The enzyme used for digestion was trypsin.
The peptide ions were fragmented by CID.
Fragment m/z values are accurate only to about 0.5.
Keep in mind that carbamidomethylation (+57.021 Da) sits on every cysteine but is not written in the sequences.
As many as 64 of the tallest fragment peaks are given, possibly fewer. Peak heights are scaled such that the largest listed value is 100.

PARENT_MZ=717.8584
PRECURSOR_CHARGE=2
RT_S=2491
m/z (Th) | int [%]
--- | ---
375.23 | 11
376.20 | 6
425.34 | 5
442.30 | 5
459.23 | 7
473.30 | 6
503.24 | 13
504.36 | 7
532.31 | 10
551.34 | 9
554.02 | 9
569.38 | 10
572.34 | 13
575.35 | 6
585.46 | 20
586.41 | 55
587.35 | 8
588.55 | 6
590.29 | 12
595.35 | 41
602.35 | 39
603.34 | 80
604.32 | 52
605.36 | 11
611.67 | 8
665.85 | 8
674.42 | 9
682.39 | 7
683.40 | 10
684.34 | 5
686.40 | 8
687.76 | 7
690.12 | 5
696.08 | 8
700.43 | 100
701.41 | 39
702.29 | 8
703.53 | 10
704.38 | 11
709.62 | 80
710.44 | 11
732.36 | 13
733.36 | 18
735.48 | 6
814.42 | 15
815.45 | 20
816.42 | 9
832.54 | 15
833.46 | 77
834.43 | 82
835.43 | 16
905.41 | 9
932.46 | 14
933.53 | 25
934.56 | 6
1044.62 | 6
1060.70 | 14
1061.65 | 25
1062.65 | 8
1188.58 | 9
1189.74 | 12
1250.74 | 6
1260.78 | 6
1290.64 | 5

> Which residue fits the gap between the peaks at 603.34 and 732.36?
Peak-to-peak difference 129.02; matches glutamate (E), residue mass 129.04.

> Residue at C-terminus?
Lysine, K.

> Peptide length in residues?
A total of 12 residues.

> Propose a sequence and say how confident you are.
{"FVQQVTEPEETK": "99%"}

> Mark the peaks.
y5 (603.34); y6 (732.36); y7 (833.46); y8 (932.46); y10 (1188.58); b3 (375.23); b4 (503.24); b5 (602.35); b6 (703.53); b7 (832.54); b6-17 (686.40); b7-18 (814.42); b7-17 or y7-18 (815.45)

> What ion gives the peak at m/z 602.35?
The ion b5 accounts for m/z 602.35: the first 5 residues (FVQQV), charge 1+.